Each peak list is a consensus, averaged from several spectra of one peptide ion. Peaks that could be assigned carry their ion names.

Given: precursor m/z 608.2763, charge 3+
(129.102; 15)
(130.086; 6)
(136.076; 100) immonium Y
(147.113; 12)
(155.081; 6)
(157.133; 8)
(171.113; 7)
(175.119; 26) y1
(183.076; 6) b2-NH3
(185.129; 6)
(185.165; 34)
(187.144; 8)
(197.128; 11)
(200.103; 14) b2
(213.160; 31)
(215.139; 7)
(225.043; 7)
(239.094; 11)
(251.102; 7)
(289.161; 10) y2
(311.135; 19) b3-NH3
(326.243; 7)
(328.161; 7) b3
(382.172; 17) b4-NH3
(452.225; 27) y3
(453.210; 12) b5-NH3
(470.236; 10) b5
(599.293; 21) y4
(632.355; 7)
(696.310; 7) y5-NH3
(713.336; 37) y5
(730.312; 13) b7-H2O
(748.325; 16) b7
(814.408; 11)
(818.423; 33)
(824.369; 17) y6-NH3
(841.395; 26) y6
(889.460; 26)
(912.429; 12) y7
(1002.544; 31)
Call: QAQAAYDYAQNFYNR [near certain, 99%]
Chemical formula: C81H111N23O26
Intensity explained: 58%
Backbone bonds with an ion: 11 of 14
Stretches of unproven order: Q1-A2, Y6-D7

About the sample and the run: The sample analysed here came from Escherichia coli. Fragmentation | HCD.